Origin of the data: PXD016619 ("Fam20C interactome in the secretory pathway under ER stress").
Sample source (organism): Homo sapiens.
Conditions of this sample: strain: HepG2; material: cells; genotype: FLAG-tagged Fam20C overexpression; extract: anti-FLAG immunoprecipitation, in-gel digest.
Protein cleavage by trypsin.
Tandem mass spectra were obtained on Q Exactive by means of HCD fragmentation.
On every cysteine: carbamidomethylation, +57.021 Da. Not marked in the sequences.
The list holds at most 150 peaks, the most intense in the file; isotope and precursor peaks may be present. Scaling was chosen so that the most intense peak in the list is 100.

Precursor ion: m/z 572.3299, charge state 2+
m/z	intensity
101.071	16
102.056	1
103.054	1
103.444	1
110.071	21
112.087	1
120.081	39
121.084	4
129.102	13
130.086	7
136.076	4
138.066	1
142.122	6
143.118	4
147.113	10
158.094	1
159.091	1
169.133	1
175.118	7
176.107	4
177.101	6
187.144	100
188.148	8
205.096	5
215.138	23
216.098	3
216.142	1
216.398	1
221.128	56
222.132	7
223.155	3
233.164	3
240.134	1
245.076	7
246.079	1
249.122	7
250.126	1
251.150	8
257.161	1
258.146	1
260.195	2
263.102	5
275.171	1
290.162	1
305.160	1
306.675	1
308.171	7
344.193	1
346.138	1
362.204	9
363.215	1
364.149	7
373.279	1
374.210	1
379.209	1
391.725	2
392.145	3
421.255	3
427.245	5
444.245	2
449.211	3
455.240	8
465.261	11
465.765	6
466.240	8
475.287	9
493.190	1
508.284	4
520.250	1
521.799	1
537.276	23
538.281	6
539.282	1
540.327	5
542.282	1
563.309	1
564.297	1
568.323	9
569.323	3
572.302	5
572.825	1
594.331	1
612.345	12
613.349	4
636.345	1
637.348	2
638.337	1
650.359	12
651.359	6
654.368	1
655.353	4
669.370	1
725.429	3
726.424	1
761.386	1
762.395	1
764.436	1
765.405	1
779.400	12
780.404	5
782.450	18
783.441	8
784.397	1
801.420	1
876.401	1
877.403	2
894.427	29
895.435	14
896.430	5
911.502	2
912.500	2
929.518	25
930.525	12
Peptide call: TLFGLHLSQK
Confidence in the match: 0.99
Calculated monoisotopic mass: 1142.6448 Da
Explained intensity: 56%
Bond coverage: 9 of 9
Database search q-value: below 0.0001
Protein match: Bifunctional purine biosynthesis protein ATIC (ATIC, P31939)
Organism: Homo sapiens
Precursor neutral mass: 1142.645 Da
Residues whose order the peaks leave open: none
Peaks accounted for: 101.071 immonium Q, 110.071 immonium H, 120.081 immonium F, 121.084 immonium F 13C, 129.102 y1-H2O, 130.086 y1-NH3, 147.113 y1, 177.101 int(FG-CO), 187.144 a2, 188.148 a2 13C, 205.096 int(FG), 215.138 b2, 216.098 int(SQ), 216.142 b2 13C, 223.155 int(LH-CO), 251.150 int(LH), 257.161 y2-H2O, 258.146 y2-NH3, 275.171 y2, 306.675 y5++, 308.171 int(GLH), 344.193 b3-H2O, 362.204 b3, 363.215 y6++, 421.255 int(GLHL), 455.240 int(FGLH), 465.261 y8++, 465.765 y8++ 13C, 466.240 int(HLSQ), 475.287 y4, 521.799 y9++, 594.331 y5-H2O, 612.345 y5, 613.349 y5 13C, 669.370 b6, 725.429 y6, 764.436 b7-H2O, 782.450 b7, 911.502 y8-H2O, 912.500 y8-NH3, 929.518 y8, 930.525 y8 13C